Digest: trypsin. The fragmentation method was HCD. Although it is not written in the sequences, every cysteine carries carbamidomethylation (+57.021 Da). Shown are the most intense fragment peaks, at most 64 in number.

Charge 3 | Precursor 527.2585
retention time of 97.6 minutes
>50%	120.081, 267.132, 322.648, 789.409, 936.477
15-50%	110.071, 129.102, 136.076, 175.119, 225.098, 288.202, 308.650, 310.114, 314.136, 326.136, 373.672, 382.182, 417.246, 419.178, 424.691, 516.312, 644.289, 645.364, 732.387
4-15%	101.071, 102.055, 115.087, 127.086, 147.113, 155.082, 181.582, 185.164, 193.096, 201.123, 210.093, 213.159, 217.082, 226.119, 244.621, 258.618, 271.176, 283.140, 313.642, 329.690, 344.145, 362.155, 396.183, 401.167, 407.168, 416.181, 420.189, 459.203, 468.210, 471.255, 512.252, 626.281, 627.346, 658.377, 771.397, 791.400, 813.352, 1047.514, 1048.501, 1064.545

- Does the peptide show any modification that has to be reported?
  The answer is no.

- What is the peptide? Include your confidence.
  HSHGPQFGSEVELR
ID confidence: confident, 99%

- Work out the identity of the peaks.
  Imm-Q 101.071
Imm-E 102.055
Imm-H 110.071
Imm-F 120.081
internal-GP-CO 127.086
internal-GP 155.082
y1 175.119
b3 2+ 181.582
b4 2+ 210.093
internal-SE 217.082
b2 225.098
internal-PQ 226.119
b5 2+ 258.618
y2-NH3 271.176
internal-GPQ 283.140
y2 288.202
b6-H2O 2+ 313.642
b6-NH3 2+ 314.136
b6 2+ 322.648
b3-H2O 344.145
b3 362.155
b7 2+ 396.183
b4-H2O 401.167
b8-NH3 2+ 416.181
y3 417.246
b4 419.178
internal-QFGS 420.189
b8 2+ 424.691
b9-H2O 2+ 459.203
b9 2+ 468.210
y4 516.312
b6-H2O 626.281
y5-H2O 627.346
b6 644.289
y6 732.387
y7-H2O 771.397
y7 789.409
y8 936.477
y9-NH3 1047.514
y9 1064.545

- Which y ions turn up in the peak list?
  y1, y2, y3, y4, y6, y7, y8 and y9.

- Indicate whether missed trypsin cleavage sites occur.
  None.

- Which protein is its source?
  Angiotensin-converting enzyme (ACE, P12821), residues 1291 to 1304.

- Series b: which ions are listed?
  b2, b3, b4, b5, b6, b7, b8 and b9.